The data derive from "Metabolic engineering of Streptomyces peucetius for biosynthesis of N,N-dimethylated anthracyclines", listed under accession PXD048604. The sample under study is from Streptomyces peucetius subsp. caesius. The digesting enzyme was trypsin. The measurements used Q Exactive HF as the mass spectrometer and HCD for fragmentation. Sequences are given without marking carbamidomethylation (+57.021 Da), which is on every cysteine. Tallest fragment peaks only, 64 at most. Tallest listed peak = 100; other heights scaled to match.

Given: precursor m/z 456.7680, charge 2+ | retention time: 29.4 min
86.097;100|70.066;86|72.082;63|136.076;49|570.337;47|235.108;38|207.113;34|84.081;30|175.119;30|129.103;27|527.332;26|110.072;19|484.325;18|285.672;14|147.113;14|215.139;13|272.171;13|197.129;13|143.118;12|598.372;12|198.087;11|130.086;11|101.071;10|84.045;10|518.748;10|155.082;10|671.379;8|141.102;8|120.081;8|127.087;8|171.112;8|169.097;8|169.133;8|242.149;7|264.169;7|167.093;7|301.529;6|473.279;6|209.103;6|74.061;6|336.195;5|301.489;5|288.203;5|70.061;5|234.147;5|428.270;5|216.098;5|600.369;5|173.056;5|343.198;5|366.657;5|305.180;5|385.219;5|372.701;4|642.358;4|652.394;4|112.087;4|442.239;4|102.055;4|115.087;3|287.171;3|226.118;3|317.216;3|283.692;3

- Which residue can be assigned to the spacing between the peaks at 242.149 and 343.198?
  The observed gap, 101.049, agrees with the residue mass of threonine (T), 101.048.

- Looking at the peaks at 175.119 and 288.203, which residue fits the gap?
  The gap equals 113.084 and corresponds to leucine or isoleucine (L/I), which has a residue mass of 113.084.

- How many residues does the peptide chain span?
  Its length is 9 residues.

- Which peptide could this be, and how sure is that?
  AGITPGQLR
Confidence: 0.98

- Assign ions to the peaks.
  86.097 = L/I immonium | 70.066 = P immonium | 570.337 = y5 | 175.119 = y1 | 285.672 = y5^2 | 101.071 = a2 | 84.045 = Q-NH3 immonium | 671.379 = y6 | 242.149 = b3 | 473.279 = y4 | 74.061 = T immonium | 336.195 = y6^2 | 288.203 = y2 | 343.198 = b4 | 112.087 = R-NH3 immonium

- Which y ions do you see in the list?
  y1, y2, y4, y5 and y6.

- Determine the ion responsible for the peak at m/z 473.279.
  That peak, m/z 473.279, is y4: the last 4 residues (GQLR), charge 1+.